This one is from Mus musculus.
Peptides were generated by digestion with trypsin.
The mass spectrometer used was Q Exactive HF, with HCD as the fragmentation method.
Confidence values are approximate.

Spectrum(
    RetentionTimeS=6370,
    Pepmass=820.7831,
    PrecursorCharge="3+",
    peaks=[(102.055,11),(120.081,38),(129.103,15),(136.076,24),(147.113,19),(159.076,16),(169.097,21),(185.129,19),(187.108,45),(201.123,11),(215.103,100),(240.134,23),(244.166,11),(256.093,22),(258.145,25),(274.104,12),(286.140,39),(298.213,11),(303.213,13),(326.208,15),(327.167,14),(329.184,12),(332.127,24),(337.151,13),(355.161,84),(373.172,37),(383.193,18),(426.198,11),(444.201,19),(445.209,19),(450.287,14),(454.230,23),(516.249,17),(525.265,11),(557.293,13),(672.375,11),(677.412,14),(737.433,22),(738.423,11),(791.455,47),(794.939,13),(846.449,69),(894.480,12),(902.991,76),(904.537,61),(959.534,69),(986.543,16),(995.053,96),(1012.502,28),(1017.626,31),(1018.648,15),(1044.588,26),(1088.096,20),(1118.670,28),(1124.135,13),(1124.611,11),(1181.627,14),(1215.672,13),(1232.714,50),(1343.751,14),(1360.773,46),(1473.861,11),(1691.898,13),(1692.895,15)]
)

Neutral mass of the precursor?
2459.327 Da, from (m/z − 1.00728) × 3.

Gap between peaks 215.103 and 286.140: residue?
The distance between the peaks is 71.037, which fits the residue mass of alanine (A), 71.037.

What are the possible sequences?
VDASVALLCDIQNTIINNLFRK
Estimated probability: 99%

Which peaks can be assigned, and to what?
147.113 -> y1 | 303.213 -> y2 | 450.287 -> y3 | 677.412 -> y5 | 791.455 -> y6 | 904.537 -> y7 | 1017.626 -> y8 | 1118.670 -> y9 | 1232.714 -> y10 | 1360.773 -> y11 | 1473.861 -> y12 | 737.433 -> y12²⁺ | 794.939 -> y13²⁺ | 1691.898 -> y14 | 846.449 -> y14²⁺ | 902.991 -> y15²⁺ | 959.534 -> y16²⁺ | 995.053 -> y17²⁺ | 1044.588 -> y18²⁺ | 1088.096 -> y19²⁺ | 215.103 -> b2 | 286.140 -> b3 | 373.172 -> b4 | 129.103 -> y1-H2O | 1343.751 -> y11-NH3 | 672.375 -> y11-NH3²⁺ | 894.480 -> y15-NH3²⁺ | 986.543 -> y17-NH3²⁺ | 355.161 -> b4-H2O | 454.230 -> b5-H2O | 525.265 -> b6-H2O | 187.108 -> a2 | 258.145 -> a3 | 159.076 -> int AS | 185.129 -> int AL | 256.093 -> int DAS-H2O | 274.104 -> int DAS | 298.213 -> int ALL | 329.184 -> int NTI | 332.127 -> int LCD | 120.081 -> immonium F | 1692.895 -> y14 M+1

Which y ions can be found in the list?
y1, y2, y3, y5, y6, y7, y8, y9, y10, y11, y12, y13, y14, y15, y16, y17, y18 and y19.